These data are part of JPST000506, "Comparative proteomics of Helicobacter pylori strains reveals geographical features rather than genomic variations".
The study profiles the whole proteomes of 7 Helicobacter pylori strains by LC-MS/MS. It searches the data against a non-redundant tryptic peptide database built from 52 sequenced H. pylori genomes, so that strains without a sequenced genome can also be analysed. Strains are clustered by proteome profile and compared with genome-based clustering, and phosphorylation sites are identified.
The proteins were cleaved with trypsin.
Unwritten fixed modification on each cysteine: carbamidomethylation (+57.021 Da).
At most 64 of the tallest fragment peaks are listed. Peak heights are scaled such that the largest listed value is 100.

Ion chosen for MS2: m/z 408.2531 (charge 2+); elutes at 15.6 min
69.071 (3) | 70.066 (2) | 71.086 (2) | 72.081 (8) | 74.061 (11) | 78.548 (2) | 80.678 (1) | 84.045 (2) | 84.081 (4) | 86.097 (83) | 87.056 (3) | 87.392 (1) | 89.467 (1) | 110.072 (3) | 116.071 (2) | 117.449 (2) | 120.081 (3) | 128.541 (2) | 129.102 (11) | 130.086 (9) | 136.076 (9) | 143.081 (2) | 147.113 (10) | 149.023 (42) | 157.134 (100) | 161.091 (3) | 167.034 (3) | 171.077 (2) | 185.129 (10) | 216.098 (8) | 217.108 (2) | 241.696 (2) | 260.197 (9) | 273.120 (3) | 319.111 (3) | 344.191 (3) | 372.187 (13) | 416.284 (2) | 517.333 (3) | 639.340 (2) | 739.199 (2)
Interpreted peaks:
- y1, 147.113
- y2, 260.197
- y4, 416.284
- y5, 517.333
- b2, 185.129
- y1-H2O, 129.102
- y1-NH3, 130.086
- a2, 157.134
- int. NT, 216.098
- int. NTG, 273.120
- int. NTGV, 372.187
- Imm-V, 72.081
- Imm-T, 74.061
- Imm-K-NH3, 84.081
- Imm-L/I, 86.097
- Imm-N, 87.056
Sequence: AINTGVIK, 0.95
Modified residues: none; Precursor error: +0.5 ppm; Cleavages seen: 5 of 7; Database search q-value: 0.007; Order not shown by the fragments: A1-I2, G5-V6